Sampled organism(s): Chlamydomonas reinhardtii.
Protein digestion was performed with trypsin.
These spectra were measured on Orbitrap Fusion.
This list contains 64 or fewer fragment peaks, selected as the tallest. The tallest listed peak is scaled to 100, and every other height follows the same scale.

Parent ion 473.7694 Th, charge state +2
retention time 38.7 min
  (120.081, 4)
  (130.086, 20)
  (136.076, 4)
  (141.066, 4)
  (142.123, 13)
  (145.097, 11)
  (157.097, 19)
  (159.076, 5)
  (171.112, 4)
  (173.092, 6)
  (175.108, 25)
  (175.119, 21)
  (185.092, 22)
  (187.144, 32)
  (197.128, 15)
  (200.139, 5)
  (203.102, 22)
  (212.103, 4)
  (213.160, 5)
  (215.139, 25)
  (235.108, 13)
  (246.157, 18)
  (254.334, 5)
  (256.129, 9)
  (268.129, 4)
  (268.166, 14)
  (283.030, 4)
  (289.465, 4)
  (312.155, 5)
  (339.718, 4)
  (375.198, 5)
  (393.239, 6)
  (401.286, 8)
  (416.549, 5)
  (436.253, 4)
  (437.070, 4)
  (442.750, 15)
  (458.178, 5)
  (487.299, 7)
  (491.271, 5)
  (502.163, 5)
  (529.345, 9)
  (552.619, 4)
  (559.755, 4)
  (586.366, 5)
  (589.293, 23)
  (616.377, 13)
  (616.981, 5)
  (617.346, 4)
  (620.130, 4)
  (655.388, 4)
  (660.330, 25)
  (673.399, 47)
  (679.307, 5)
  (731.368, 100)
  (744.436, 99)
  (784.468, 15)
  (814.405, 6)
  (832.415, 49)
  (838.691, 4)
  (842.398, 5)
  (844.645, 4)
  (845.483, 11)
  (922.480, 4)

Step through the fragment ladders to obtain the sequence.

The precursor at m/z 473.7694, charge 2+, has a neutral mass of 945.524 Da.

y ions read from the C-terminal end; the starting point is water plus a proton (19.018):
y1 175.119: +156.101 = R
y3 401.286: +226.167 = a mass that would fit L/I + L/I
y4 529.345: +128.059 = Q
y5 616.377: +87.032 = S
y6 673.399: +57.022 = G
y7 744.436: +71.037 = A
y8 845.483: +101.047 = T
Last y ion to MH+: 101.05 = T

Reading, N- to C-terminus: TTAGSQ{226.167}R (unresolved stretches are given as masses).

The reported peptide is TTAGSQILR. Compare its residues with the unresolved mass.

IL accounts for the 226.167 gap (calc. 226.168).
The whole peptide comes to 945.524 Da, against 945.524 measured.

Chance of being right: 99%
Fragment annotation: 175.108: a2, 175.119: y1, 185.092: b2-H2O, 203.102: b2, 256.129: b3-H2O, 401.286: y3, 529.345: y4, 616.377: y5, 655.388: y6-H2O, 673.399: y6, 744.436: y7, 845.483: y8